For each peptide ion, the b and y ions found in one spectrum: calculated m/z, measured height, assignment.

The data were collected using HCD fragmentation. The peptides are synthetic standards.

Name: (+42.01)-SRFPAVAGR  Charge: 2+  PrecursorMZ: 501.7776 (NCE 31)
175.119: 30 = y1
232.140: 5 = y2
265.640: 2 = b4^2+
285.672: 23 = y6^2+
286.151: 60 = b2
303.178: 11 = y3
350.692: 2 = b6^2+
359.206: 11 = y7^2+
386.211: 2 = b7^2+
402.246: 7 = y4
433.219: 13 = b3
437.256: 6 = y8^2+
473.283: 14 = y5
570.336: 100 = y6
601.309: 22 = b5
700.378: 35 = b6
717.404: 53 = y7
771.415: 21 = b7
828.436: 23 = b8

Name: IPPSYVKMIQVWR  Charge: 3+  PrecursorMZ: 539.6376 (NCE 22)
211.144: 19 = b2
588.325: 1 = y4
655.358: 2 = y10^2+
703.884: 100 = y11^2+
752.411: 12 = y12^2+

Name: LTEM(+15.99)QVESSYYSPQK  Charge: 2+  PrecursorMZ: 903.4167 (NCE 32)
147.113: 5 = y1
215.139: 9 = b2
275.171: 7 = y2
344.182: 8 = b3
372.224: 100 = y3
459.256: 53 = y4
491.217: 9 = b4
619.276: 10 = b5
622.320: 19 = y5
718.344: 7 = b6
731.830: 6 = y12^2+
785.383: 17 = y6
847.387: 3 = b7
872.415: 18 = y7
959.447: 46 = y8
1088.490: 81 = y9
1187.558: 44 = y10
1315.616: 15 = y11
1462.652: 6 = y12
1591.694: 3 = y13

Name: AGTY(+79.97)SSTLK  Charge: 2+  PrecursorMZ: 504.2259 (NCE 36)
129.066: 39 = b2
147.113: 100 = y1
230.114: 12 = b3
260.197: 42 = y2
361.245: 22 = y3
440.197: 44 = y7^2+
448.277: 26 = y4
468.707: 18 = y8^2+
535.309: 78 = y5
778.338: 73 = y6
879.386: 17 = y7
936.407: 14 = y8

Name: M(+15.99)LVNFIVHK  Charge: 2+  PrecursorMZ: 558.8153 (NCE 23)
261.127: 50 = b2
360.195: 100 = b3
757.436: 100 = y6
856.504: 100 = y7

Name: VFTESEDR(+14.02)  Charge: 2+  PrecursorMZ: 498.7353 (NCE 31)
189.135: 12 = y1
247.144: 18 = b2
304.162: 7 = y2
348.192: 3 = b3
375.667: 2 = y6^2+
433.204: 4 = y3
449.201: 1 = y7^2+
520.236: 31 = y4
649.279: 23 = y5
750.326: 100 = y6
897.395: 17 = y7